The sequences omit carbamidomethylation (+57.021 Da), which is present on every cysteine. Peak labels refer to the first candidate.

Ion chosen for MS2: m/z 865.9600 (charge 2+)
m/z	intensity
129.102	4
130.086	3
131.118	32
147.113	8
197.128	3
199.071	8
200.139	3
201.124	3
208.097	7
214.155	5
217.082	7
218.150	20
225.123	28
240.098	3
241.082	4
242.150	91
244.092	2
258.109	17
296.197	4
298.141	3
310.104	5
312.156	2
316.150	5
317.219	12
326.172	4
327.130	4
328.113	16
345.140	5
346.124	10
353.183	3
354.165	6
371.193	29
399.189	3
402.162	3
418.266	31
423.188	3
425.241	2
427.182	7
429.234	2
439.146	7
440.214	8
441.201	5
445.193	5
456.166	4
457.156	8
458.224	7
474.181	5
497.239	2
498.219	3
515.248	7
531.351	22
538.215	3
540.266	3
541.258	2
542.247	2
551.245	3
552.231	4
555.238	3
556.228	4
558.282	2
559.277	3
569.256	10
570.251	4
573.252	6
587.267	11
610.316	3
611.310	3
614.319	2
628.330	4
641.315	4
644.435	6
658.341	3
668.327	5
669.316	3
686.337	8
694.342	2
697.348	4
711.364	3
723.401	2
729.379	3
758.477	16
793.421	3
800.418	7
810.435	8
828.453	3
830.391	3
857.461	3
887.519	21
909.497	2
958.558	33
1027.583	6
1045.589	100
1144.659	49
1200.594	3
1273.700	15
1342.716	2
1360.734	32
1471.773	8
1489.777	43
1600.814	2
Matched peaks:
| m/z | ion |
|---|---|
| 147.11 | y1 |
| 218.15 | y2 |
| 317.22 | y3 |
| 418.27 | y4 |
| 531.35 | y5 |
| 644.44 | y6 |
| 758.48 | y7 |
| 887.52 | y8 |
| 958.56 | y9 |
| 1045.59 | y10 |
| 1144.66 | y11 |
| 1273.70 | y12 |
| 1360.73 | y13 |
| 1489.78 | y14 |
| 242.15 | b2 |
| 371.19 | b3 |
| 458.22 | b4 |
| 587.27 | b5 |
| 686.34 | b6 |
| 129.10 | y1-H2O |
| 130.09 | y1-NH3 |
| 200.14 | y2-H2O |
| 201.12 | y2-NH3 |
| 1027.58 | y10-H2O |
| 1342.72 | y13-H2O |
| 1471.77 | y14-H2O |
| 1600.81 | y15-NH3 |
| 800.42 | y15-H2O++ |
| 225.12 | b2-NH3 |
| 353.18 | b3-H2O |
| 354.17 | b3-NH3 |
| 440.21 | b4-H2O |
| 441.20 | b4-NH3 |
| 569.26 | b5-H2O |
| 668.33 | b6-H2O |
| 669.32 | b6-NH3 |
| 214.16 | a2 |
| 559.28 | a5 |
| 658.34 | a6 |
| 199.07 | ES-H2O internal |
| 217.08 | ES internal |
| 240.10 | QE-H2O internal |
| 244.09 | EN internal |
| 258.11 | QE internal |
| 298.14 | SEV-H2O internal |
| 316.15 | SEV internal |
| 327.13 | QES-H2O internal |
| 328.11 | ESE-H2O internal |
| 345.14 | QES internal |
| 346.12 | ESE internal |
| 402.16 | SAEN internal |
| 445.19 | ESEV internal |
| 474.18 | QESE internal |
Proposed sequence: LQESEVSAENILTVAK - 0.99
Modifications: none | Chemical formula: C74H127N19O28 | Monoisotopic mass: 1729.9098 Da | Precursor error: -2.5 ppm | Bond coverage: 14 of 15 | Source protein: WASH complex subunit 3 (WASHC3, Q9Y3C0) | Location: 117-132

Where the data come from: Derived from Homo sapiens. Fragmentation: HCD.